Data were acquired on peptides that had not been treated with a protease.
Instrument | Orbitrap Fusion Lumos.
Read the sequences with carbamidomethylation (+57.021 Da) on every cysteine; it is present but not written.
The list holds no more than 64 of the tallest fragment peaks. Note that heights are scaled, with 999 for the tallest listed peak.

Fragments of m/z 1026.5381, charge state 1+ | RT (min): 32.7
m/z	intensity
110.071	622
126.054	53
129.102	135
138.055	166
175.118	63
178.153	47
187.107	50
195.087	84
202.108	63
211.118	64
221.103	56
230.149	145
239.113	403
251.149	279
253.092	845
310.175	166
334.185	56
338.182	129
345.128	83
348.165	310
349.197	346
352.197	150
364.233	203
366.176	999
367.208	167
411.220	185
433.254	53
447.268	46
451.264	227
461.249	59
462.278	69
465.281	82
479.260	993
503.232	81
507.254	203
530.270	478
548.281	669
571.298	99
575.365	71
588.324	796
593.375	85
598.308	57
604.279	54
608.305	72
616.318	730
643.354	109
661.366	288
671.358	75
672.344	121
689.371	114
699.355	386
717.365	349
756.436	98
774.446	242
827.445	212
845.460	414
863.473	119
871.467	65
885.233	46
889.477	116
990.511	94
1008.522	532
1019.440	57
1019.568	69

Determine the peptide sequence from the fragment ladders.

A precursor at m/z 1026.5381 with charge 1+ means a neutral mass of 1025.531 Da.

y series from the C-terminal end, starting value H2O + H+ (19.018):
y2 310.175: +291.157 = a gap that may be K + Y (this step gives no order)
y3 411.220: +101.045 = T
y4 548.281: +137.061 = H
y5 661.366: +113.085 = L/I
y6 774.446: +113.080 = L/I
y7 889.477: +115.031 = D
From the last y ion to the intact peptide (MH+): 137.06 = H

The b ladder begins at 1.007 (a proton) and is read from the N-terminus:
b2 253.092: +252.085 = a gap that may be D + H (this step gives no order)
b3 366.176: +113.084 = L/I
b4 479.260: +113.084 = L/I
b5 616.318: +137.058 = H
b6 717.365: +101.047 = T
b7 845.460: +128.095 = K
Going from the last b ion to the whole peptide (MH+ minus water): 163.07 = Y

The sequence assigned to this spectrum is HDILHTKY, and its computed mass is 1025.529 Da. Telling L from I takes more than these masses.

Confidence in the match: 0.99
Identified fragments: 110.07 -> immonium H | 211.12 -> int(HT-CO) | 221.10 -> int(HT-H2O) | 230.15 -> int(TK) | 239.11 -> int(HT) | 251.15 -> int(LH) | 253.09 -> b2 | 310.18 -> y2 | 334.19 -> int(LHT-H2O) | 338.18 -> a3 | 349.20 -> int(HTK-H2O) | 352.20 -> int(LHT) | 364.23 -> int(ILH) | 366.18 -> b3 | 367.21 -> int(HTK) | 411.22 -> y3 | 451.26 -> a4 | 461.25 -> b4-H2O | 465.28 -> int(ILHT) | 479.26 -> b4 | 530.27 -> y4-H2O | 548.28 -> y4 | 588.32 -> a5 | 598.31 -> b5-H2O | 616.32 -> b5 | 643.35 -> y5-H2O | 661.37 -> y5 | 689.37 -> a6 | 699.36 -> b6-H2O | 717.37 -> b6 | 756.44 -> y6-H2O | 774.45 -> y6 | 827.45 -> b7-H2O | 845.46 -> b7 | 871.47 -> y7-H2O | 889.48 -> y7 | 1008.52 -> parent-H2O